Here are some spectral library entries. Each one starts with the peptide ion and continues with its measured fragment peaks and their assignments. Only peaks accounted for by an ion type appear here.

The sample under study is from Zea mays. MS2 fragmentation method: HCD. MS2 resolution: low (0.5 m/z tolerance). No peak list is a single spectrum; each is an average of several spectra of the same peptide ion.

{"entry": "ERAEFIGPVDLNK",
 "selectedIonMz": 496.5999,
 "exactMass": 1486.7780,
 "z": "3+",
 "ms2": {"129.3": [26, "y1-H2O"], "147.2": [8, "y1"], "261.2": [17, "y2"], "269.2": [5, "b2-NH3"], "286.2": [5, "b2"], "339.3": [4, "b3-H2O"], "343.3": [24, "y6 2+"], "374.3": [16, "y3"], "458.3": [8, "a4"], "468.3": [4, "b4-H2O"], "486.3": [57, "b4"], "487.4": [11, "b4 isotope"], "489.3": [26, "y4"], "490.4": [4, "y4 isotope"], "588.4": [26, "y5"], "589.5": [8, "y5 isotope"], "605.4": [25, "a5 or b11-H2O 2+"], "615.4": [7, "b5-H2O"], "633.4": [100, "b5"], "634.4": [21, "b5 isotope"], "685.5": [27, "y6"], "742.5": [40, "y7"], "743.5": [9, "y7 isotope"], "746.4": [17, "b6"], "747.5": [4, "b6 isotope"], "803.5": [23, "b7"], "804.5": [7, "b7 isotope"]}}
Match confidence: 99%